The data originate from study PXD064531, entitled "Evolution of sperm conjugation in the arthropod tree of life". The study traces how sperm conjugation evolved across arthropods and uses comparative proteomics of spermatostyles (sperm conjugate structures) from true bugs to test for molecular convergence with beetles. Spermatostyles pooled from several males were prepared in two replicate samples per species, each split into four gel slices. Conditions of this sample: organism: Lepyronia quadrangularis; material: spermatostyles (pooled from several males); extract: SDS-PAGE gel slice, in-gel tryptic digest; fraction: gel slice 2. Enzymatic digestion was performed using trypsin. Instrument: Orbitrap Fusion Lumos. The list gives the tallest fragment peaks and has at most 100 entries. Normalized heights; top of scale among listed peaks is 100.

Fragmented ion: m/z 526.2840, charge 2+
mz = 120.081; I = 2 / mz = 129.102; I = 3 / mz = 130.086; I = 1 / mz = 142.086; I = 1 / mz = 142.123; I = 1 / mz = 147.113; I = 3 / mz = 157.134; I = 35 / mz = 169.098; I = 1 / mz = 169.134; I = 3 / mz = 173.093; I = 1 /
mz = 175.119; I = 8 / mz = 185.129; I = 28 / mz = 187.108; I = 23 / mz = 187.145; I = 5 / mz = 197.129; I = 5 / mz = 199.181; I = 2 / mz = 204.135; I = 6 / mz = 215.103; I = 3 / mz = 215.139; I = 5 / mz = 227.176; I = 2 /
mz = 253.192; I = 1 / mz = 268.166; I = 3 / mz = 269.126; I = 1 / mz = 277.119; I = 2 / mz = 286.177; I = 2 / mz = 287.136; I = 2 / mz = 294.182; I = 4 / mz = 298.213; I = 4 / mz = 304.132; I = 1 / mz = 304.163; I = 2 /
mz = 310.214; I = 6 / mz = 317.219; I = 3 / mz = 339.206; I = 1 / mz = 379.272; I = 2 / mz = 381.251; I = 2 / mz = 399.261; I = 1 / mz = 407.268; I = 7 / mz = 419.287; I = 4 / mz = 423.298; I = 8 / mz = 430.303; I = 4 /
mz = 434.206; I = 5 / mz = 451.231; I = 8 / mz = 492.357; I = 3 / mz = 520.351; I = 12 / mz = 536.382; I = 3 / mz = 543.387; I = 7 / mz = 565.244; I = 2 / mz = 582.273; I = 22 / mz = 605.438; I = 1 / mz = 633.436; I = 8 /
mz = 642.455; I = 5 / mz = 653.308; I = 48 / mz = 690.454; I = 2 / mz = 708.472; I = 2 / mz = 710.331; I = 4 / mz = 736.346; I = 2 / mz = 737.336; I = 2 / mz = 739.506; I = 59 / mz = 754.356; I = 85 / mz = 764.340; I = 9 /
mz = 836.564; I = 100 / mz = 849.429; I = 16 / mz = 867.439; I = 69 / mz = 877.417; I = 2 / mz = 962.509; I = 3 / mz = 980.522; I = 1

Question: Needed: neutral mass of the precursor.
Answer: It comes to 1050.553 Da, via (m/z − 1.00728) × 2.

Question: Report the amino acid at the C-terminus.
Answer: Arginine, R.

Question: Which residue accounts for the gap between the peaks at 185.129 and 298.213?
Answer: The gap is 113.084, which matches leucine or isoleucine (L/I), residue mass 113.084.

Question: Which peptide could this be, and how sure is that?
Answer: ALLTAMFER
Conf.: almost certain

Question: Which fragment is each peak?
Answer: 120.081 [immonium F] | 157.134 [a_2] | 173.093 [TA internal] | 175.119 [y_1] | 185.129 [b_2] | 187.145 [LT-CO internal] | 197.129 [LT-H2O internal] | 199.181 [LL-CO internal] | 215.139 [LT internal] | 227.176 [LL internal] | 268.166 [LTA-H2O internal] | 277.119 [FE internal] | 286.177 [LTA internal] | 287.136 [y_2-NH3] | 298.213 [b_3] | 304.132 [TAM internal] | 304.163 [y_2] | 381.251 [b_4-H2O] | 399.261 [b_4] | 434.206 [y_3-NH3] | 451.231 [y_3] | 565.244 [y_4-NH3] | 582.273 [y_4] | 653.308 [y_5] | 736.346 [y_6-H2O] | 737.336 [y_6-NH3] | 754.356 [y_6] | 849.429 [y_7-H2O] | 867.439 [y_7] | 962.509 [y_8-H2O] | 980.522 [y_8]

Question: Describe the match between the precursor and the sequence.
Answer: Error +0.2 ppm vs. calculated m/z 526.2839.

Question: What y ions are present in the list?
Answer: y1, y2, y3, y4, y5, y6, y7 and y8.

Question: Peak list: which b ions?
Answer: b2, b3 and b4.

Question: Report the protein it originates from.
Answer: Dynein intermediate chain 3, ciliary (g.16401, A0A1B6H019, Cuerna arida), residues 495 to 503.